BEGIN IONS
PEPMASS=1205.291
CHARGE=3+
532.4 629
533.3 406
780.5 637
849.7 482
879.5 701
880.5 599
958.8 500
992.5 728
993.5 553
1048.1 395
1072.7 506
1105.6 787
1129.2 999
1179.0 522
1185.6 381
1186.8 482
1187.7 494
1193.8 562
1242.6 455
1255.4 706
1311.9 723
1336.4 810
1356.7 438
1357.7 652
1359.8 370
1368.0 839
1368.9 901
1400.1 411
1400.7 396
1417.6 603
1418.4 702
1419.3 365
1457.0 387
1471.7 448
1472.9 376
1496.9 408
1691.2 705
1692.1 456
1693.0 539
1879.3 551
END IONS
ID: TQIETELKEIC(+57.02)KDVLDILDN(+0.98)HLIVSATTGESK
Confidence in the match: 80%
Not ruled out: something else (confidence 20%)
Precursor neutral mass: 3612.851 Da
Marked peaks:
y(8)	780.5
y(9)	879.5
y(10)	992.5
y(11)	1105.6
y(12)	1242.6
y(13)	1357.7
y(24)^2+	1336.4
y(25)^2+	1400.1
y(26)^2+	1457.0
y(30)^2+	1693.0
b(9)	1072.7
b(10)	1185.6
b(16)^2+	958.8
b(20)^2+	1186.8
b(21)^2+	1255.4
b(22)^2+	1311.9
b(23)^2+	1368.0
b(26)^2+	1496.9
b(30)^2+	1691.2
b(19)^2+ or y(30)^3+	1129.2
y(10) iso1	993.5

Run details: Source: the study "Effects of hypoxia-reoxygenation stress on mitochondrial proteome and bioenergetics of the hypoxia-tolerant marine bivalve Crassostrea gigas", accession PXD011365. The sample is from Magallana gigas. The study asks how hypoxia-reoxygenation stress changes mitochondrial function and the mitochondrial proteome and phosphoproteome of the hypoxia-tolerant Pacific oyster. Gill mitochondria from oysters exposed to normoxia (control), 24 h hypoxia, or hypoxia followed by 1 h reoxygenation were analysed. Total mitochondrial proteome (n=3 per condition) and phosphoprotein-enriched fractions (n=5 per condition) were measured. Conditions of this sample: material: gill mitochondria; extract: phosphoprotein-enriched mitochondrial proteins. Protease for the digest: trypsin. Fragment tolerance: 0.5 m/z.